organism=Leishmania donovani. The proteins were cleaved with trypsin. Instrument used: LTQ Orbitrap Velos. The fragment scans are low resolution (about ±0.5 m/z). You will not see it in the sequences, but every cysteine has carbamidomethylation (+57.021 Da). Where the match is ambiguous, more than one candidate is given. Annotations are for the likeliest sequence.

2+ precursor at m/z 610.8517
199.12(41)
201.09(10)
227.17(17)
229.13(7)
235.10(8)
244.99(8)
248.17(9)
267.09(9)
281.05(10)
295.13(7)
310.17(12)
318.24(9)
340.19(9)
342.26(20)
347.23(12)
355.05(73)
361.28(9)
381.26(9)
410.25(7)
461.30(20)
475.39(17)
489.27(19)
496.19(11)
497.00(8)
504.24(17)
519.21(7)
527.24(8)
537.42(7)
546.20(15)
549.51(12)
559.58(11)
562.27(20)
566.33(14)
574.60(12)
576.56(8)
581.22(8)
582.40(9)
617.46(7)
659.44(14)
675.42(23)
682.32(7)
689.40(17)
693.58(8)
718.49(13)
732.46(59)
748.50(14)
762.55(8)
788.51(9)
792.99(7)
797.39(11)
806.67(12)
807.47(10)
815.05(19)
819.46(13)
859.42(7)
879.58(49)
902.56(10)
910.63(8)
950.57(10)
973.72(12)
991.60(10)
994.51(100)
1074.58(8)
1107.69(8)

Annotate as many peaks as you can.
y2 +TK 248.17 | y3 +I 361.28 | y4 +N 475.39 | y5 +S 562.27 | y6 +L 675.42 | y7 +G 732.46 | y8 +F 879.58 | y9 +D 994.51 | y10 +I 1107.69 | b2 +LI 227.17 | b3 +D 342.26 | b4 +F 489.27 | b5 +G 546.20 | b6 +L 659.44 | b10 1074.58 | a2 199.12 | a4 461.30 | a7 718.49

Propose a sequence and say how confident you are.
1. LIDFGLSNITK 0.99

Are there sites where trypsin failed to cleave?
None were missed.